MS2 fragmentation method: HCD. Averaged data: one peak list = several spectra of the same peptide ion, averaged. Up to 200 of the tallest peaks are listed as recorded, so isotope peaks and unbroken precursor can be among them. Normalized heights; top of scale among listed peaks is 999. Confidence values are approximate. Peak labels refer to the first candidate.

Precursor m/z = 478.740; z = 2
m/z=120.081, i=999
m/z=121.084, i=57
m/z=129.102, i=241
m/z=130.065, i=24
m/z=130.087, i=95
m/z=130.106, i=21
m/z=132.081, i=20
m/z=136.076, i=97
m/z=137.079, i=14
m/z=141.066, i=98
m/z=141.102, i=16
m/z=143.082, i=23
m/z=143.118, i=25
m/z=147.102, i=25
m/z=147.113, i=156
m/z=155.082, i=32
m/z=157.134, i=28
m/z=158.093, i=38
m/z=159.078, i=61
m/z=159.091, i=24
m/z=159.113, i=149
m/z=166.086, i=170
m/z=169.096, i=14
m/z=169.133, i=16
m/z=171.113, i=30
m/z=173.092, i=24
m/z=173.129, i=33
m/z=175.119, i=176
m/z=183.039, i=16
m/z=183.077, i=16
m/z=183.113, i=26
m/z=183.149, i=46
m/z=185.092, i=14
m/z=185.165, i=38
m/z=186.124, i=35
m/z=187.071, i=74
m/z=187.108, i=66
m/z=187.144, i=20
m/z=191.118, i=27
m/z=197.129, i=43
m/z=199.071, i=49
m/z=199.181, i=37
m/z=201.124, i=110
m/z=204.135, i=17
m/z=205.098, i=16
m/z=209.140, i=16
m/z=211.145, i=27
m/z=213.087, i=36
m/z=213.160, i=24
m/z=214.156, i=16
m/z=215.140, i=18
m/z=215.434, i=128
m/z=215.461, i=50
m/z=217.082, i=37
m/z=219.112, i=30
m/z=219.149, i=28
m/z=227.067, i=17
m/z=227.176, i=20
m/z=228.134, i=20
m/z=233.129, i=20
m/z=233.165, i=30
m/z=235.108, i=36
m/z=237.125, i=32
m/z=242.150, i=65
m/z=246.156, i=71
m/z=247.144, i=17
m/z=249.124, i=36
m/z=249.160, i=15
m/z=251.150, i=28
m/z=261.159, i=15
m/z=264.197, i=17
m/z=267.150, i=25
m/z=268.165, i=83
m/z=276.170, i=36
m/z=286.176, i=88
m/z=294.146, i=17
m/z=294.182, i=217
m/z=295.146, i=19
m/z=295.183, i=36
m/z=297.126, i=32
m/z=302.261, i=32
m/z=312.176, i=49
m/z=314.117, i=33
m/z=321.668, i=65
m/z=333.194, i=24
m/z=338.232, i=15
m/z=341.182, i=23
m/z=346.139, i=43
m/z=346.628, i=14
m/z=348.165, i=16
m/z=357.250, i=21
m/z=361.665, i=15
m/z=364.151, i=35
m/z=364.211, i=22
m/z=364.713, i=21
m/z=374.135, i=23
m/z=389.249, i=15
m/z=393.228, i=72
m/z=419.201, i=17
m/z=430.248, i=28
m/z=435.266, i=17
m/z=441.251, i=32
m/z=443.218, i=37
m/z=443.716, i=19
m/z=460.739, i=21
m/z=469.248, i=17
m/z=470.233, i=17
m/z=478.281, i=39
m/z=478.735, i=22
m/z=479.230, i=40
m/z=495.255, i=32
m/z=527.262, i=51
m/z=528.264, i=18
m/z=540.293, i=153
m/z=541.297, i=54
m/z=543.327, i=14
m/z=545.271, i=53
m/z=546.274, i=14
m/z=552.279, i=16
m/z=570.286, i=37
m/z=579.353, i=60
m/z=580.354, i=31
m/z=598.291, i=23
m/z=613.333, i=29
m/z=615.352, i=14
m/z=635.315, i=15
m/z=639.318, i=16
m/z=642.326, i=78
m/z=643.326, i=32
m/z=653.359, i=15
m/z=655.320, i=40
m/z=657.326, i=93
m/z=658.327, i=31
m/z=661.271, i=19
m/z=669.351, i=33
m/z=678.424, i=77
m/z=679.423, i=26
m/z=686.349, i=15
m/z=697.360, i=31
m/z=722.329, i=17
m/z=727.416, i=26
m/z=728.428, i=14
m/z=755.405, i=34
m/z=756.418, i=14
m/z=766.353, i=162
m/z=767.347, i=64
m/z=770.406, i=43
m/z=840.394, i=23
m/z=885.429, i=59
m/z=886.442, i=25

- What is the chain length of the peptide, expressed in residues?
  It has 8 residues.

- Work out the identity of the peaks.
  imm F = 120.081 | imm F M+1 = 121.084 | y1-H2O = 129.102 | y1-NH3 = 130.087 | y1-H2O M+1 = 130.106 | y1 = 147.113 | a2 = 159.078 | b2 = 187.071 | y2-H2O = 276.170 | y2 = 294.182 | y2 M+1 = 295.183 | internal SEF-H2O = 346.139 | internal SEF = 364.151 | y3 = 441.251 | y7 2+ = 443.218 | y7 2+ M+1 = 443.716 | parent-NH3 2+ = 470.233 | parent 2+ = 478.735 | y4-H2O = 552.279 | y4 = 570.286 | y5-H2O = 639.318 | y5 = 657.326 | y5 M+1 = 658.327 | y6 = 770.406 | y7 = 885.429 | y7 M+1 = 886.442

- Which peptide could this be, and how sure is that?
  ADLSEFFK
ID confidence: 99%

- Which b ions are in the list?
  b2.